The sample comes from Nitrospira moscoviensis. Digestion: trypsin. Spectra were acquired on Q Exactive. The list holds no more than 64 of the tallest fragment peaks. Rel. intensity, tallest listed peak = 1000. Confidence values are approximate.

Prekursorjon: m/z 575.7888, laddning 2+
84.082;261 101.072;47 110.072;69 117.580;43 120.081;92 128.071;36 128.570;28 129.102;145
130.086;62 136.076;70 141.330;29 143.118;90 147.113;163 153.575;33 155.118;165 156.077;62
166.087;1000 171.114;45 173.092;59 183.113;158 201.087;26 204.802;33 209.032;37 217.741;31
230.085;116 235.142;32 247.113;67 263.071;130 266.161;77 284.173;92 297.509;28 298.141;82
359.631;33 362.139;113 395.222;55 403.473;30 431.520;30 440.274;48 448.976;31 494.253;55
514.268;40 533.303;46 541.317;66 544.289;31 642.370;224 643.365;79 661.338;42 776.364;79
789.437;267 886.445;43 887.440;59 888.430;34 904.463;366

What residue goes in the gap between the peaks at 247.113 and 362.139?
That is a gap of 115.026, so it matches aspartate (D) (residue mass 115.027).

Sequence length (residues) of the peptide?
It has 9 residues.

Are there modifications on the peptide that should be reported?
Yes, oxidation on M2.

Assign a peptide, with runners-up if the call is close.
1. VM(ox)DFTTRHK | near certain

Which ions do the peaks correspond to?
147.113 y1+, 284.173 y2+, 440.274 y3+, 541.317 y4+, 642.370 y5+, 789.437 y6+, 395.222 y6++, 904.463 y7+, 247.113 b2+, 362.139 b3+, 129.102 y1-H2O+, 130.086 y1-NH3+, 266.161 y2-H2O+, 887.440 y7-NH3+, 183.113 b2-CH4SO+, 298.141 b3-CH4SO+, 84.082 imm. K-NH3, 110.072 imm. H, 120.081 imm. F